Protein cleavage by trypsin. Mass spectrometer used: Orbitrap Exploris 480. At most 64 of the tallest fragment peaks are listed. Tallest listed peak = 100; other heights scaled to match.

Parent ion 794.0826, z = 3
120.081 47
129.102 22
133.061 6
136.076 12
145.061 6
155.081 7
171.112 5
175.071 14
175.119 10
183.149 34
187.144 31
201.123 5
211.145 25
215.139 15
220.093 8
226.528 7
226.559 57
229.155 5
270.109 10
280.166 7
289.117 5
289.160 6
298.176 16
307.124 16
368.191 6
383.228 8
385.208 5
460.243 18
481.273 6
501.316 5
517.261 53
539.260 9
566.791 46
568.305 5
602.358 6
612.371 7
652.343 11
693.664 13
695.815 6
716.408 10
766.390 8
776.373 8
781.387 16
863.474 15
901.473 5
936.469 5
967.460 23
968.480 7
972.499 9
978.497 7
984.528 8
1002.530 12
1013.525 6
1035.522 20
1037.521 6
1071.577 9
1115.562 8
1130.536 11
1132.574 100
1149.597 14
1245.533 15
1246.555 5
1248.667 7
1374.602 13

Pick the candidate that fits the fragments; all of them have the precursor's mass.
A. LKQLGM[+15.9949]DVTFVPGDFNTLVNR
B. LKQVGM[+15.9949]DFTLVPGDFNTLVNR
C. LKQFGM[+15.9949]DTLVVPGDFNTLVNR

Result: A, LKQLGM[+15.9949]DVTFVPGDFNTLVNR. Matched b and y ions stand at 14 for A, 12 for B and 12 for C.

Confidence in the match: near certain
Fragment annotation: 120.081 = immonium F; 175.119 = y1; 270.109 = int(PGD); 289.160 = y2; 501.316 = y4; 566.791 = y10(2+); 602.358 = y5; 716.408 = y6; 863.474 = y7; 901.473 = b8; 978.497 = y8; 1002.530 = b9; 1035.522 = y9; 1132.574 = y10; 1149.597 = b10; 1248.667 = b11